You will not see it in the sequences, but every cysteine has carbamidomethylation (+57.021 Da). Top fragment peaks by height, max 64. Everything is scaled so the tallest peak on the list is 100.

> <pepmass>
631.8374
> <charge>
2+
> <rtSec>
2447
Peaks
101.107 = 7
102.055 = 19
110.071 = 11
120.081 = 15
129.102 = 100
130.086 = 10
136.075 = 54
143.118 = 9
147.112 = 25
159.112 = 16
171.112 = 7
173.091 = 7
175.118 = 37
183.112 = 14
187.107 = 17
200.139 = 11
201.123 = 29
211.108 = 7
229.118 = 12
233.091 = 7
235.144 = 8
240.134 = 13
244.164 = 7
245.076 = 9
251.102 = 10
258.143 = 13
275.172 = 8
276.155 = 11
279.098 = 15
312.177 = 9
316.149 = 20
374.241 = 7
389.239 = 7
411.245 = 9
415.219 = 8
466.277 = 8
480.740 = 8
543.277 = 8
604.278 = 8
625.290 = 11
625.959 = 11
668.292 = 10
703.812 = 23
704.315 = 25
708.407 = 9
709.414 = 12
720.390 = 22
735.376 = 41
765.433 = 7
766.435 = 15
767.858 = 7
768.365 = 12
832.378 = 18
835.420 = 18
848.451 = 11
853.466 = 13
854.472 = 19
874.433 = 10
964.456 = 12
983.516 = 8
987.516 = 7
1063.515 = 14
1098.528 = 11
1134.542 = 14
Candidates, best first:
- KAVEN[Deamidated]SPFLEK [near certain]
PTMs: deamidation on N5; Calculated mass: 1261.6554 Da; Intensity explained: 35%; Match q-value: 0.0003; From protein: Histidine kinase/HSP90-like ATPase domain-containing protein (AXG93_4689s1050, A0A176WK91); Location: 475-485
Fragment ions:
y1: 147.112
y2: 276.155
y3: 389.239
y6: 720.390
y7: 835.420
y8: 964.456
y9: 1063.515
b2: 200.139
b5: 543.277
b8: 874.433
b9: 987.516
y1-H2O: 129.102
y1-NH3: 130.086
y2-H2O: 258.143
b2-NH3: 183.112
b10-H2O: 1098.528
a1: 101.107
E immonium: 102.055
F immonium: 120.081

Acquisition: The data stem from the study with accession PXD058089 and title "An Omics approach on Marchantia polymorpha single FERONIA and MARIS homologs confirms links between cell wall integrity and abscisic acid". Source species: Marchantia polymorpha. The peptides result from digestion with trypsin. Which instrument and fragmentation? Q Exactive Plus and HCD.